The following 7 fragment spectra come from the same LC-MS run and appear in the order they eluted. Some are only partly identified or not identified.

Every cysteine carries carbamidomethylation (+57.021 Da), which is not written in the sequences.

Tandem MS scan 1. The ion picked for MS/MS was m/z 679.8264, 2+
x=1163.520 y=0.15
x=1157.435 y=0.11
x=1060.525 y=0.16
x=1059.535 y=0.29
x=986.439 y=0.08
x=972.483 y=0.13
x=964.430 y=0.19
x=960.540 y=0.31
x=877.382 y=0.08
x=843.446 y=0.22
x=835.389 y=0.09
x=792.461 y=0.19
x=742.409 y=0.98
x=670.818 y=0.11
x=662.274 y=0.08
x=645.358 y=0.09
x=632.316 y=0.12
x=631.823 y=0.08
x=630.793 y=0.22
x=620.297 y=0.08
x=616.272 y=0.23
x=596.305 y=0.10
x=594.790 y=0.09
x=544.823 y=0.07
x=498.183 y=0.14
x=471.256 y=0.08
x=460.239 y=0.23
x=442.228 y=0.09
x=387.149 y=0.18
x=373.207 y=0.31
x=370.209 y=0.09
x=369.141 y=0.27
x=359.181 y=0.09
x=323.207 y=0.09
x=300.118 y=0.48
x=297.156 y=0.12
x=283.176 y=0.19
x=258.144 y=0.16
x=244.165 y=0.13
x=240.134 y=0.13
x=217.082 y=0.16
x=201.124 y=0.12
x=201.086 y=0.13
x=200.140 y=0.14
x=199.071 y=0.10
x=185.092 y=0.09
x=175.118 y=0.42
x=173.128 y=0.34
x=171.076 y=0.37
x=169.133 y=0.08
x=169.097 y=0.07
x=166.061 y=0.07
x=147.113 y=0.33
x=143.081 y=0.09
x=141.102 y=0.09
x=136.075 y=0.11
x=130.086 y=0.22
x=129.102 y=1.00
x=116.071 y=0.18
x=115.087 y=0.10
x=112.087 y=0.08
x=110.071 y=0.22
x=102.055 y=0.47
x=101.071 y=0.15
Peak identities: 102.055 (imm E), 129.102 (y1-H2O), 130.086 (y1-NH3), 143.081 (a2), 147.113 (y1), 171.076 (b2), 258.144 (y2-H2O), 283.176 (int. PGK), 300.118 (b3), 369.141 (b4-H2O), 370.209 (int. PGKS), 373.207 (y3), 387.149 (b4), 442.228 (y4-H2O), 460.239 (y4), 498.183 (b5-H2O), 594.790 (y11^2+), 596.305 (int. PGKSPE), 645.358 (y6), 670.818 (precursor-H2O^2+), 742.409 (y7), 843.446 (y8), 986.439 (b10), 1059.535 (y10)
Leading candidate: (fo)-AAESETPGKSPEK (confidence 0.85); none of these (confidence 0.15)
Mods: formylation on the N-terminus | Precursor mass error: +1.6 ppm | Matched intensity: 54% | Protein: Ribosomal L1 domain-containing protein 1 (RSL1D1, O76021) | Observed mass: 1357.638 Da

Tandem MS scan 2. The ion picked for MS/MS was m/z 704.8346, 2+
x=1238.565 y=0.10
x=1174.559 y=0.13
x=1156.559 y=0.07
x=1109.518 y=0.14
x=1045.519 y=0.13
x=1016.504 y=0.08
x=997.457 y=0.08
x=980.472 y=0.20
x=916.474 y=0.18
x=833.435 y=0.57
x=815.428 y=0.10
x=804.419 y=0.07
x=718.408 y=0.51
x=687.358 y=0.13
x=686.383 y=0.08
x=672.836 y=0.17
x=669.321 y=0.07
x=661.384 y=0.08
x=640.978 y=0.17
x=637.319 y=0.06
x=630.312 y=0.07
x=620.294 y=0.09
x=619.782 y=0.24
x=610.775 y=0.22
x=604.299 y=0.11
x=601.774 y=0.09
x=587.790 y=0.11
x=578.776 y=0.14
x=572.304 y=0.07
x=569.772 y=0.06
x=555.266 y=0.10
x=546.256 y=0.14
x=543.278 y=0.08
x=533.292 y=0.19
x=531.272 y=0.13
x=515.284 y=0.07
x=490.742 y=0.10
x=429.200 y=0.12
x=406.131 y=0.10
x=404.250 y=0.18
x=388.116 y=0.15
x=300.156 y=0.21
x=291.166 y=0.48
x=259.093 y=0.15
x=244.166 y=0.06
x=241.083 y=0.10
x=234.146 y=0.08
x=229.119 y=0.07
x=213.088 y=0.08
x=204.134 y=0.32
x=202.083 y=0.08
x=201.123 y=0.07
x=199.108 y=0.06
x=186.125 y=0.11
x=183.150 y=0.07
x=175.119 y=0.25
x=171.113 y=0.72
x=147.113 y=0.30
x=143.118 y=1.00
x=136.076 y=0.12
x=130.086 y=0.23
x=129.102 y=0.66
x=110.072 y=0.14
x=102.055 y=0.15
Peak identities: 102.055 (imm E), 129.102 (y1-H2O), 130.086 (y1-NH3), 143.118 (a2), 147.113 (y1), 171.113 (b2), 186.125 (y2-H2O), 201.123 (int. IS), 204.134 (y2), 229.119 (int. VE), 241.083 (int. EE-H2O), 259.093 (int. EE), 291.166 (y3), 300.156 (b3), 388.116 (int. EEM(ox)-H2O), 404.250 (y4), 406.131 (int. EEM(ox)), 429.200 (b4), 490.742 (y9^2+), 515.284 (y5-H2O), 533.292 (y5), 546.256 (y10-H2O^2+), 555.266 (y10^2+), 610.775 (y11-H2O^2+), 619.782 (y11^2+), 637.319 (y12-CH4SO^2+), 661.384 (y6), 669.321 (y12^2+), 672.836 (precursor-CH4SO^2+), 718.408 (y7), 815.428 (y8-H2O), 833.435 (y8), 916.474 (y9-CH4SO), 980.472 (y9), 1045.519 (y10-CH4SO), 1109.518 (y10), 1174.559 (y11-CH4SO), 1238.565 (y11)
Leading candidate: AVEEM(ox)N(deam)GKEISGK (confidence 0.99)
Mods: oxidation on M5 and deamidation on N6 | Precursor mass error: -0.4 ppm | Matched intensity: 77% | Protein: Polyadenylate-binding protein 4 (PABPC4, Q13310) | Observed mass: 1407.655 Da

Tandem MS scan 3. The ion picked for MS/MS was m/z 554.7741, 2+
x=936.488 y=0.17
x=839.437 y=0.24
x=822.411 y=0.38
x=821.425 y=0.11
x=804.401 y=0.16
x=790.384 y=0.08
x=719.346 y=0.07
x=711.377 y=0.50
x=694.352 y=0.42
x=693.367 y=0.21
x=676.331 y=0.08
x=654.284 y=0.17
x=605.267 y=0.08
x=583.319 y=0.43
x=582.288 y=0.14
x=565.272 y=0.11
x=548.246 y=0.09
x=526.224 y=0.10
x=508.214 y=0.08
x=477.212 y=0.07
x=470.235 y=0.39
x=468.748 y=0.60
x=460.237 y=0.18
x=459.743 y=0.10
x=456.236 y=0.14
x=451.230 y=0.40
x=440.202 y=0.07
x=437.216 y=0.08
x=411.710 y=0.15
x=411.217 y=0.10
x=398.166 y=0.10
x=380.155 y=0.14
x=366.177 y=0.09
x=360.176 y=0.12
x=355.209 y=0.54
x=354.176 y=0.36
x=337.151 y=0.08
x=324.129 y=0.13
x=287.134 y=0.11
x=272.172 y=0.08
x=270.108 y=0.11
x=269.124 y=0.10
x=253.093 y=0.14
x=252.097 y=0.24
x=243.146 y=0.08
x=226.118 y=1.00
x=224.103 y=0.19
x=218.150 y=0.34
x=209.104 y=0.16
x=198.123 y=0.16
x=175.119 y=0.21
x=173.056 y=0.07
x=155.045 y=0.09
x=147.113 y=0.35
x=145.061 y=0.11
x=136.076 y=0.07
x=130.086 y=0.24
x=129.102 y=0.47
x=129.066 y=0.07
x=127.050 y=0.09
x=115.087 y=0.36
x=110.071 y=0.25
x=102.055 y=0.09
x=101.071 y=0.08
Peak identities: 101.071 (imm Q), 110.071 (imm H), 129.102 (y1-H2O), 130.086 (y1-NH3), 145.061 (a2), 147.113 (y1), 155.045 (b2-H2O), 173.056 (b2), 198.123 (int. PQ-CO), 209.104 (int. HA), 218.150 (y2), 226.118 (int. PQ), 252.097 (b3-H2O), 253.093 (int. DH), 270.108 (b3), 324.129 (int. DHA), 354.176 (int. PQQ), 355.209 (y3), 366.177 (int. IDH), 380.155 (b4-H2O), 398.166 (b4), 411.217 (y7-H2O^2+), 411.710 (y7-NH3^2+), 437.216 (int. IDHA), 459.743 (y8-H2O^2+), 460.237 (y8-NH3^2+), 468.748 (y8^2+), 470.235 (y4), 508.214 (b5-H2O), 526.224 (b5), 582.288 (int. PQQID), 583.319 (y5), 693.367 (y6-H2O), 694.352 (y6-NH3), 711.377 (y6), 719.346 (int. PQQIDH), 821.425 (y7-H2O), 822.411 (y7-NH3), 839.437 (y7), 936.488 (y8)
Leading candidate: (fo)-GSPQQIDHAK (confidence 0.85); none of these (confidence 0.15)
Mods: formylation on the N-terminus | Precursor mass error: +2.5 ppm | Matched intensity: 76% | Protein: Far upstream element-binding protein 2 (KHSRP, Q92945) | Observed mass: 1107.534 Da

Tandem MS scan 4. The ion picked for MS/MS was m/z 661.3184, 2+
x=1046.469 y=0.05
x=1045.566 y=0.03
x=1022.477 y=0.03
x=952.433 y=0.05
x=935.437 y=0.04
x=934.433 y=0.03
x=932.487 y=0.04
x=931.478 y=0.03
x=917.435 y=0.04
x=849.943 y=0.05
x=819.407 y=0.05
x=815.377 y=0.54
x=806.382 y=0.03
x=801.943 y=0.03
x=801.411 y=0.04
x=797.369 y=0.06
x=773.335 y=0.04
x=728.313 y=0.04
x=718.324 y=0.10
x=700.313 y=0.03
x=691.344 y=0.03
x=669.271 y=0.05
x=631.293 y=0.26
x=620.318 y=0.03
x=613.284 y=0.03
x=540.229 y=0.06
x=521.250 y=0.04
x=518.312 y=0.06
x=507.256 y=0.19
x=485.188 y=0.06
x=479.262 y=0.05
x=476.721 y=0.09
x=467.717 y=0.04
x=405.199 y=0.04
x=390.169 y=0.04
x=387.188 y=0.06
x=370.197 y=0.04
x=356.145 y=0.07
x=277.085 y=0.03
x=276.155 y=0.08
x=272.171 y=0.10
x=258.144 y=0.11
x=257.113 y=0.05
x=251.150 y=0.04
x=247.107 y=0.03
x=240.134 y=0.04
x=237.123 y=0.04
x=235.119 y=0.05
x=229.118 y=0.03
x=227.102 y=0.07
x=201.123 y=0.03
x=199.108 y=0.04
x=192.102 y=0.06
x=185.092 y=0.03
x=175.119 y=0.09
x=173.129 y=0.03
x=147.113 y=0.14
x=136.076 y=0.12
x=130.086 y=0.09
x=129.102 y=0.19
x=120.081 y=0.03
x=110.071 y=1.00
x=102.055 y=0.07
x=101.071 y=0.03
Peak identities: 102.055 (imm E), 110.071 (imm H), 129.102 (y1-H2O), 130.086 (y1-NH3), 147.113 (y1), 185.092 (int. PS), 199.108 (int. PE-CO), 227.102 (int. PE), 229.118 (a2), 235.119 (int. HP), 251.150 (int. LH), 257.113 (b2), 258.144 (y2-H2O), 276.155 (y2), 356.145 (int. PEE), 370.197 (b3), 387.188 (y3-H2O), 405.199 (y3), 467.717 (y8-H2O^2+), 476.721 (y8^2+), 479.262 (a4), 485.188 (int. PEEE), 507.256 (b4), 540.229 (int. PSPEE), 613.284 (y5-H2O), 631.293 (y5), 669.271 (int. PSPEEE), 691.344 (b6), 700.313 (y6-H2O), 718.324 (y6), 797.369 (y7-H2O), 815.377 (y7), 917.435 (b8), 934.433 (y8-H2O), 952.433 (y8), 1046.469 (b9)
Leading candidate: (fo)-DLLHPSPEEEK (confidence 0.85); none of these (confidence 0.15)
Mods: formylation on the N-terminus | Precursor mass error: +1.9 ppm | Matched intensity: 76% | Protein: Small ribosomal subunit protein eS27 (RPS27, P42677) | Observed mass: 1320.622 Da

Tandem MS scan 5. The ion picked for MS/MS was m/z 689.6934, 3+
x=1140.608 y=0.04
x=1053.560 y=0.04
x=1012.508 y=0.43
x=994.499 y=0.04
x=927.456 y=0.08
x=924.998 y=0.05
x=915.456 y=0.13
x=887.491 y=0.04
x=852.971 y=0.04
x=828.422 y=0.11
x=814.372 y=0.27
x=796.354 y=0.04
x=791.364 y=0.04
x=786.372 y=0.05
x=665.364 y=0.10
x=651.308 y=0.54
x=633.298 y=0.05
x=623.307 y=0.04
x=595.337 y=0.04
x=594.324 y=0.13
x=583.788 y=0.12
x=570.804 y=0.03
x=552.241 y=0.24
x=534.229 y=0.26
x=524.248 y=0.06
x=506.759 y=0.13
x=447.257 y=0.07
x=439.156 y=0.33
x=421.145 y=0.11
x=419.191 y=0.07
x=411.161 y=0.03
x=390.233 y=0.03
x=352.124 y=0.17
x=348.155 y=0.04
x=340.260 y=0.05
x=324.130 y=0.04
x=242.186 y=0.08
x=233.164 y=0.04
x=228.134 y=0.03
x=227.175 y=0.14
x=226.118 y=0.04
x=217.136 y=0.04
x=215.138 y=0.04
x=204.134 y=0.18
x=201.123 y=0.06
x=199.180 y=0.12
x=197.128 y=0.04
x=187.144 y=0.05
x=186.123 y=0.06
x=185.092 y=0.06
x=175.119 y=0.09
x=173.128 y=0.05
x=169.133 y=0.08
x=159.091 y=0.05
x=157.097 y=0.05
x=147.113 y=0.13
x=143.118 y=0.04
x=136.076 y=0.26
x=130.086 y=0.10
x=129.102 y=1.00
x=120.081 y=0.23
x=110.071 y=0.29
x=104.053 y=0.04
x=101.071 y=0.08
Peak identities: 110.071 (imm H), 120.081 (imm F), 129.102 (y1-H2O), 130.086 (y1-NH3), 136.076 (imm Y), 147.113 (y1), 157.097 (int. VG), 173.128 (int. SI-CO), 185.092 (int. PS), 186.123 (y2-H2O), 201.123 (int. SI), 204.134 (y2), 242.186 (int. LK), 324.130 (a3), 348.155 (int. PSY), 352.124 (b3), 390.233 (y4), 411.161 (a4), 419.191 (int. PSYA), 421.145 (b4-H2O), 439.156 (b4), 447.257 (y5), 506.759 (y10^2+), 524.248 (a5), 534.229 (b5-H2O), 552.241 (b5), 570.804 (y11^2+), 594.324 (y6), 633.298 (b6-H2O), 651.308 (b6), 665.364 (y7), 786.372 (a7), 796.354 (b7-H2O), 814.372 (b7), 828.422 (y8), 915.456 (y9), 927.456 (b8), 994.499 (y10-H2O), 1012.508 (y10), 1140.608 (y11)
Leading candidate: (fo)-GEHSIVYLKPSYAFGSVGK (confidence 0.90)
Mods: formylation on the N-terminus | Precursor mass error: +5.4 ppm | Matched intensity: 82% | Protein: Peptidyl-prolyl cis-trans isomerase FKBP4 (FKBP4, Q02790) | Observed mass: 2066.058 Da

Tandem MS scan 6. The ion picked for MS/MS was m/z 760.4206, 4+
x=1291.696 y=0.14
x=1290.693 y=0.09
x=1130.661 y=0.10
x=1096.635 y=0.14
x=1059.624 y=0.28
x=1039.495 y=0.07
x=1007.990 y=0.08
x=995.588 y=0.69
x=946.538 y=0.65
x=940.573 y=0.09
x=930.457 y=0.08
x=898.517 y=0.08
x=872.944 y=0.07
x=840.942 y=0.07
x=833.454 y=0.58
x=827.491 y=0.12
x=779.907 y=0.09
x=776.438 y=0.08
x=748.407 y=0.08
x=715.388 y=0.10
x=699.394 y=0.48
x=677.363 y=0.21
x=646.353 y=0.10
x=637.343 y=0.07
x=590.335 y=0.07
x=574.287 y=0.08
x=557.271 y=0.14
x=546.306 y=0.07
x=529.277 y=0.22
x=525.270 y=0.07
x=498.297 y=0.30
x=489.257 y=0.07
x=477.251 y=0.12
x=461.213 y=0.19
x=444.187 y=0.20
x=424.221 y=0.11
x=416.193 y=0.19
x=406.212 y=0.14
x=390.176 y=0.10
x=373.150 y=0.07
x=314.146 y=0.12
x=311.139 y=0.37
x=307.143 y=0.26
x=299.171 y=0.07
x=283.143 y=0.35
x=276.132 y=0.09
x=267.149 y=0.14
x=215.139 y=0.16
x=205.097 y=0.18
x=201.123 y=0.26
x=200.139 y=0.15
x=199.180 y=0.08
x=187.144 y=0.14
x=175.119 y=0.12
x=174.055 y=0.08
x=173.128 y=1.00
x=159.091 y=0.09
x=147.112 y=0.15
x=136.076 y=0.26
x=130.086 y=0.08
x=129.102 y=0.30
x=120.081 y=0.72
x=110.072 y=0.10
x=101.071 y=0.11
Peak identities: 101.071 (imm Q), 120.081 (imm F), 129.102 (y1-H2O), 130.086 (y1-NH3), 136.076 (imm Y), 147.112 (y1), 187.144 (a2), 215.139 (b2), 299.171 (int. QIG), 307.143 (y2), 444.187 (y4-NH3), 461.213 (y4), 525.270 (y9^2+), 557.271 (y5-NH3), 637.343 (y11-NH3^2+), 1290.693 (y11), 1291.696 (y11 M+1)
Leading candidate: TLYVGNLSRDVTEALILQLFSQIGPCK selected as M+3 (confidence 0.55); none of these (confidence 0.45)
Observed mass: 3037.653 Da (M+3 peak)

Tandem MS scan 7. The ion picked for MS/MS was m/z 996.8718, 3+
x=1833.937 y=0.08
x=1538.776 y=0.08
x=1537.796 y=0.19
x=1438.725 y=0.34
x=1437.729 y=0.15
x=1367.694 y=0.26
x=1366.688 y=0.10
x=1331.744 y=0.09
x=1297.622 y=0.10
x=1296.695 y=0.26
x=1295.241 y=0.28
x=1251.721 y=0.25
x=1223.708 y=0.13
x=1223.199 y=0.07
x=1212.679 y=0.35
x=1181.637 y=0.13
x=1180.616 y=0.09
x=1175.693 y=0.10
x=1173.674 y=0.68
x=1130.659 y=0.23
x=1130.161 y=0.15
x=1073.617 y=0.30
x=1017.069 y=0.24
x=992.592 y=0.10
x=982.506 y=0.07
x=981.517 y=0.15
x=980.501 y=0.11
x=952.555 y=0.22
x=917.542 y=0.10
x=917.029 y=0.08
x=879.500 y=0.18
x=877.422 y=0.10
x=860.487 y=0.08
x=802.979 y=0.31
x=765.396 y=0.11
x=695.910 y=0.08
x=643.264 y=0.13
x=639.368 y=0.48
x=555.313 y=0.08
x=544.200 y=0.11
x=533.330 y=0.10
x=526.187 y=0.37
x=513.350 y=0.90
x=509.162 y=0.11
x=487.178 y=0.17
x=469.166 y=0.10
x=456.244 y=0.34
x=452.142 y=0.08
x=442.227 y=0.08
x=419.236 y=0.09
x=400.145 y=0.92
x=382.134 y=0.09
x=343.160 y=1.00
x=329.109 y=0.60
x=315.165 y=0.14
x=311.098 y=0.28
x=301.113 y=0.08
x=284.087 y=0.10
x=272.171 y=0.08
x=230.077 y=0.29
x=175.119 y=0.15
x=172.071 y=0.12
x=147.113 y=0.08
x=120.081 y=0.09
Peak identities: 172.071 (int. GN), 175.119 (y1), 301.113 (a3), 311.098 (b3-H2O), 315.165 (int. ASGV), 329.109 (b3), 382.134 (b4-H2O), 400.145 (b4), 442.227 (int. PTDK), 469.166 (b5-H2O), 487.178 (b5), 513.350 (y4), 526.187 (b6-H2O), 544.200 (b6), 639.368 (y11^2+), 643.264 (b7), 695.910 (y12^2+), 802.979 (y14^2+), 860.487 (y15^2+), 917.029 (y16^2+), 952.555 (y17^2+), 1017.069 (y18^2+), 1073.617 (y19^2+), 1130.161 (y20^2+), 1130.659 (y20^2+ M+1), 1173.674 (y21^2+), 1223.199 (y22^2+), 1223.708 (y22^2+ M+1), 1251.721 (y23^2+), 1295.241 (y24^2+)
Leading candidate: (fo)-EGNASGVSLLEALDTILPPTRPTDKPLR (confidence 0.90)
Mods: formylation on the N-terminus | Precursor mass error: +0.3 ppm | Matched intensity: 58% | Protein: Elongation factor 1-alpha 2 (EEF1A2, Q05639) | Observed mass: 2987.594 Da

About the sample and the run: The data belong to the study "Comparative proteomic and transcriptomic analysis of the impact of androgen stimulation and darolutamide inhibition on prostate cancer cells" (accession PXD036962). The biological material was derived from Homo sapiens. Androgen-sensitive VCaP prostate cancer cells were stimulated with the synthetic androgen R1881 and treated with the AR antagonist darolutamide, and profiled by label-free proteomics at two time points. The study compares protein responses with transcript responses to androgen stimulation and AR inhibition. Conditions of this sample: strain: VCaP; material: prostate cancer cell line. Enzyme used for proteolysis: trypsin. Setup: Q Exactive Plus, HCD.